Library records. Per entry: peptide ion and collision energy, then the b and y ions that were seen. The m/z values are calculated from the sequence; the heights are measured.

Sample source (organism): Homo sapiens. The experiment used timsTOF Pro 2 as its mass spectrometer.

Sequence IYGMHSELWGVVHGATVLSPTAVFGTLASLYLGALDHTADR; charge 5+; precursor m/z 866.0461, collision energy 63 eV
277.155	349 "b2";
334.176	719 "b3";
361.183	440 "y3";
466.221	524 "b8 2+";
478.233	300 "y9 2+";
599.290	671 "y5";
602.276	566 "b5";
689.308	545 "b6";
714.317	503 "y6";
755.369	272 "b13 2+";
783.880	307 "b14 2+";
818.350	412 "b7";
819.398	280 "b15 2+";
827.401	203 "y7";
887.460	370 "y17 2+";
898.438	517 "y8";
919.456	335 "b17 2+";
931.434	999 "b8";
955.459	363 "y9";
1068.543	391 "y10";
1117.514	818 "b9";
1118.565	580 "b21 2+";
1174.535	230 "b10";
1203.617	63 "b23 2+";
1231.607	112 "y11";
1273.603	412 "b11";
1344.691	300 "y12";
1372.672	182 "b12";
1431.723	168 "y13";
1477.772	293 "y29 2+";
1502.760	391 "y14";
1509.731	454 "b13";
1615.844	293 "y15";
1629.836	189 "b31 2+";
1637.789	335 "b15";
1837.905	259 "b17";
1931.500	63 "y37 2+"

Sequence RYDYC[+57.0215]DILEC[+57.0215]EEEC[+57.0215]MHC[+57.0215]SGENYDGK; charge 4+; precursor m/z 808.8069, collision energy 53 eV
319.161	104 "y3";
320.172	114 "b2";
435.185	156 "y8 2+";
435.199	226 "b3";
482.225	150 "y4";
596.267	164 "y5";
598.262	105 "b4";
649.250	111 "y11 2+";
725.310	64 "y6";
758.293	77 "b5";
759.305	104 "b11 2+";
782.332	105 "y7";
793.787	150 "y13 2+";
858.308	120 "y14 2+";
869.364	69 "y8";
873.320	999 "b6";
922.830	166 "y15 2+";
986.404	224 "b7";
1002.845	100 "y16 2+";
1029.394	189 "y9";
1099.488	170 "b8";
1123.908	85 "y18 2+";
1166.453	135 "y10";
1228.530	87 "b9";
1297.494	64 "y11";
1457.524	35 "y12";
1457.530	40 "b22 2+";
1586.567	53 "y13"

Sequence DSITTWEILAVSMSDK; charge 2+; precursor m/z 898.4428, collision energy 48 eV
203.066	338 "b2";
262.140	231 "y2";
349.172	148 "y3";
417.198	354 "b4";
480.212	321 "y4";
518.246	169 "b5";
567.244	569 "y5";
666.313	740 "y6";
704.325	171 "b6";
737.350	765 "y7";
833.368	539 "b7";
850.434	999 "y8";
946.452	197 "b8";
963.518	439 "y9";
1059.536	111 "b9";
1092.561	879 "y10";
1130.573	127 "b10";
1229.641	139 "b11";
1278.640	655 "y11";
1316.673	120 "b12";
1379.688	569 "y12";
1480.735	395 "y13";
1593.819	148 "y14"

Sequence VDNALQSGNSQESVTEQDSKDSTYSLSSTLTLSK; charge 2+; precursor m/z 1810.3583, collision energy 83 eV
400.183	749 "b4";
448.277	488 "y4";
561.361	583 "y5";
662.408	701 "y6";
728.357	380 "b7";
749.440	630 "y7";
836.472	690 "y8";
899.422	238 "b9";
949.556	939 "y9";
1036.589	999 "y10";
1114.512	500 "b11";
1199.652	666 "y11";
1243.555	309 "b12";
1300.699	119 "y12";
1387.731	274 "y13";
1429.655	476 "b14";
1502.758	523 "y14";
1659.746	951 "b16";
1717.885	380 "y16";
1902.831	547 "b18";
1960.971	238 "y18"